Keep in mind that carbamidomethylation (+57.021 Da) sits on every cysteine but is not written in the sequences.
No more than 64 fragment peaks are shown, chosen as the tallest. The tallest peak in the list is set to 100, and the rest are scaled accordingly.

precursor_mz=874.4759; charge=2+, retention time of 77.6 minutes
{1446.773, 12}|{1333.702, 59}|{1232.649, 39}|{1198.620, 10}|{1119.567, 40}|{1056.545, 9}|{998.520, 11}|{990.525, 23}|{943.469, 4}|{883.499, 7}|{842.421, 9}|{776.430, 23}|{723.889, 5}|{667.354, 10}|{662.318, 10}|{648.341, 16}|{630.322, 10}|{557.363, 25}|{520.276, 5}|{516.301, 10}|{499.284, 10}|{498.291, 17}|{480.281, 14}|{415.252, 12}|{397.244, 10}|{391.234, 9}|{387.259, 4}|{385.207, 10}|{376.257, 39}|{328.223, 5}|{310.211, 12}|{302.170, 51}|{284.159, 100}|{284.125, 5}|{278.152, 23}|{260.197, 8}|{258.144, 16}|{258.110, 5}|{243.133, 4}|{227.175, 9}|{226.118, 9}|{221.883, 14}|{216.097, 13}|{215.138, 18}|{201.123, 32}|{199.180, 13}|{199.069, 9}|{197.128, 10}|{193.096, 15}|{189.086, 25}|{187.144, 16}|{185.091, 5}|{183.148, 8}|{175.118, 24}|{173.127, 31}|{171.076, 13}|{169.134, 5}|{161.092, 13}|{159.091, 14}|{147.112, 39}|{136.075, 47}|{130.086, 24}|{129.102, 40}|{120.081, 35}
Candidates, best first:
1. TSLLTLEDVKQELMK [secure, 99%]
Elemental formula: C76H134N18O26S | Calculated mass: 1746.9437 Da | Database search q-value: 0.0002 | Precursor neutral mass: 1746.937 Da | Residues the ladder does not order: T1-S2, D8-V9
Peak identities: 129.102 y1-H2O, 130.086 y1-NH3, 147.112 y1, 161.092 a2, 171.076 b2-H2O, 173.127 int SL-CO, 187.144 int LT-CO, 189.086 b2, 197.128 int LT-H2O, 199.180 int LL-CO, 201.123 int SL, 215.138 int LT, 227.175 int LL, 243.133 int LE, 278.152 y2, 284.159 b3-H2O, 302.170 b3, 310.211 int LLT-H2O, 328.223 int LLT, 387.259 a4, 391.234 y3, 397.244 b4-H2O, 415.252 b4, 498.291 b5-H2O, 499.284 int KQEL, 516.301 b5, 520.276 y4, 630.322 y5-H2O, 648.341 y5, 667.354 y11²⁺, 723.889 y12²⁺, 776.430 y6, 990.525 y8, 1119.567 y9, 1232.649 y10, 1333.702 y11, 1446.773 y12

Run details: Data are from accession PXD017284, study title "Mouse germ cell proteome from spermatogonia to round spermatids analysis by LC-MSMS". Source species: Mus musculus. Sample details: material: male germ cells; fraction: fraction 3. Protease for the digest: trypsin. Fragment spectra were generated by HCD and measured on Q Exactive HF.